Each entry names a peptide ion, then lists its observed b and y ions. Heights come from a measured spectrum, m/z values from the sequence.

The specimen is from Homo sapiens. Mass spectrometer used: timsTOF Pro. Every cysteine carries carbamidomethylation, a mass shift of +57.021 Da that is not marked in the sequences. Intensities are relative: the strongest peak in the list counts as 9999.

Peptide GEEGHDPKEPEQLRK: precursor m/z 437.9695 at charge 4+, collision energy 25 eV
[303.21:3479](y2)  [385.73:7753](y6 2+)  [416.30:9276](y3)  [450.25:8622](y7 2+)  [510.19:6811](b5)
[514.30:4638](y8 2+)  [544.36:9999](y4)  [562.82:6376](y9 2+)  [625.22:4855](b6)  [673.40:4492](y5)
[770.45:4782](y6)  [899.49:4782](y7)

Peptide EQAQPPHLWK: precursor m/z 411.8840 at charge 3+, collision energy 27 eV
[292.17:5107](y4 2+)  [333.19:3862](y2)  [340.70:4592](y5 2+)  [446.28:5151](y3)  [583.34:9999](y4)
[680.39:6996](y5)  [777.44:3906](y6)

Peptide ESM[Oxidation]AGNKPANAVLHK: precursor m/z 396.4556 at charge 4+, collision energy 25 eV
[248.67:9999](y4 2+)  [284.17:5068](y2)  [364.12:7133](b3)  [397.26:7665](y3)  [425.25:4467](y8 2+)
[451.71:5600](b9 2+)  [496.32:3532](y4)  [681.40:3933](y6)  [752.44:4934](y7)  [849.49:7865](y8)

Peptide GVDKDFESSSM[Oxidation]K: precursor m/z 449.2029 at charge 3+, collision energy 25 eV
[294.15:6982](y2)  [381.18:4904](y3)  [468.21:6508](y4)  [515.25:8114](b5)  [555.24:7831](y5)
[595.26:8866](y10 2+)  [662.31:9999](b6)  [684.29:5566](y6)  [791.36:4716](b7)  [831.36:4716](y7)
[946.38:5849](y8)

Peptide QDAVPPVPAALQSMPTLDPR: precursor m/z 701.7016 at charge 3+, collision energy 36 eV
[244.09:6708](b2)  [272.17:8363](y2)  [315.13:9999](b3)  [349.70:2228](y6 2+)  [387.20:1905](y3)
[414.20:2895](b4)  [415.22:1659](y7 2+)  [511.25:1411](b5)  [601.33:1609](y5)  [608.30:2871](b6)
[698.38:6952](y6)  [698.87:3044](y13 2+)  [707.37:6039](b7)  [748.40:1510](y14 2+)  [804.43:842](b8)
[829.42:1361](y7)  [845.45:1633](y16 2+)  [875.46:1510](b9)  [916.46:6708](y8)  [946.50:1460](b10)
[1044.51:2475](y9)  [1059.58:2475](b11)  [1157.60:1238](y10)  [1274.67:1238](b13)  [1299.67:1238](y12)
[1396.73:1337](y13)

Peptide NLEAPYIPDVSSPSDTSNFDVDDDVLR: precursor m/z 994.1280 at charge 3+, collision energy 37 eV
[357.18:5424](b3)  [387.27:5073](y3)  [428.21:3332](b4)  [502.30:2837](y4)  [525.27:3134](b5)
[617.33:3979](y5)  [647.80:4924](y11 2+)  [688.33:7211](b6)  [732.35:3930](y6)  [801.41:9999](b7)
[831.42:2438](y7)  [847.88:5371](y15 2+)  [891.39:1990](y16 2+)  [934.91:4328](y17 2+)  [946.45:2837](y8)
[1090.48:4279](y20 2+)  [1093.52:3183](y9)  [1112.56:1194](b10)  [1277.08:4875](y23 2+)  [1286.63:1045](b12)
[1294.59:2636](y11)  [1312.60:2536](y24 2+)

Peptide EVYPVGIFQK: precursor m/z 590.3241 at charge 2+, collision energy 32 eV
[229.12:6689](b2)  [392.18:4304](b3)  [422.24:5893](y3)  [535.32:4570](y4)  [592.35:9999](y5)
[691.41:4304](y6)  [758.41:4172](b7)  [788.47:2384](y7)  [951.53:8276](y8)

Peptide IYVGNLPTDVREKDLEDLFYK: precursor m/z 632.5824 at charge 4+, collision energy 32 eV
[277.15:8095](b2)  [310.18:4379](y2)  [457.24:8666](y3)  [521.76:7616](y8 2+)  [547.29:3999](b5)
[570.33:7143](y4)  [650.33:6664](y10 2+)  [679.36:4189](b12 2+)  [814.40:7045](y6)  [885.95:6191](y14 2+)
[927.48:6381](y7)  [934.48:9999](y15 2+)  [991.02:6572](y16 2+)  [1076.55:3999](y18 2+)

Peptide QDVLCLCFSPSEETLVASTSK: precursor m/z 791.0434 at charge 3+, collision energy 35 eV
[403.73:4025](y8 2+)  [592.33:9999](y6)  [616.28:3669](b5)  [705.41:2954](y7)  [741.87:3798](y14 2+)
[806.46:3571](y8)  [935.50:2013](y9)

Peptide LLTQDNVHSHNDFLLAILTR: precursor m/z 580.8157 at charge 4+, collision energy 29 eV
[276.17:3659](y2)  [328.22:3901](b3)  [389.25:7558](y3)  [502.33:4340](y4)  [573.37:9999](y5)
[686.46:3513](y6)  [687.82:3513](b12 2+)  [700.39:5073](y12 2+)  [761.36:2976](b13 2+)  [768.92:4682](y13 2+)
[799.54:2488](y7)  [817.90:4536](b14 2+)  [997.02:1171](y17 2+)  [1175.68:1171](y10)  [1399.77:3755](y12)